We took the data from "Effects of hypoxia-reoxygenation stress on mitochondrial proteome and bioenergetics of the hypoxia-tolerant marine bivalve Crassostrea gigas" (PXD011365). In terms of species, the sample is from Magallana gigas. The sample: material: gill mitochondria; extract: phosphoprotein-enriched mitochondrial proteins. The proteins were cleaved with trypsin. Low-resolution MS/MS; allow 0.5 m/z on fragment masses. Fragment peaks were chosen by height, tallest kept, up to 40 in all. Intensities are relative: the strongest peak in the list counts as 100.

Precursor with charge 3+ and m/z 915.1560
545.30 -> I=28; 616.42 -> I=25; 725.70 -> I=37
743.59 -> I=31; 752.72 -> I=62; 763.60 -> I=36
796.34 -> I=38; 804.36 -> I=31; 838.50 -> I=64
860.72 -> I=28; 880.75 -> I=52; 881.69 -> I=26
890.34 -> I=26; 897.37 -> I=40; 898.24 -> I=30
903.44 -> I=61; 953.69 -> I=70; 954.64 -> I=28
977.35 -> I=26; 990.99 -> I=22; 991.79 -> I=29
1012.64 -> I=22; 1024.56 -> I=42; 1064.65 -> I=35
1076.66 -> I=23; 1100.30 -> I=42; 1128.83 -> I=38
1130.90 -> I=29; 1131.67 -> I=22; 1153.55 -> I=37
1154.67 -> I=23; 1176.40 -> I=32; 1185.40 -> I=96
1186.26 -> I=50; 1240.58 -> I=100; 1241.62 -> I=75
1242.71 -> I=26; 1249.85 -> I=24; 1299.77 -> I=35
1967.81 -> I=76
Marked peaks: y5 = 545.30, y6 = 616.42, y7 = 763.60, y9 = 1024.56, y10 = 1153.55, y11 = 1240.58, y18++ = 953.69, y22++ = 1130.90, b8 = 838.50, b15++ = 752.72, b16++ = 796.34, b17++ = 860.72, b19++ = 990.99, b20++ = 1064.65, b21++ = 1100.30, b22++ = 1128.83, b23++ = 1185.40, b24++ = 1249.85, b15-H2O++ = 743.59, b23-H2O++ = 1176.40, y10 M+1 = 1154.67, y11 M+1 = 1241.62
ID: LKLEPEGAPGPLSTLSENFFAGIEVK
How sure: fairly high, 90%
Modifications: none | Chemical formula: C126H199N29O39 | Precursor mass error: -0.7 ppm | Matched intensity: 60%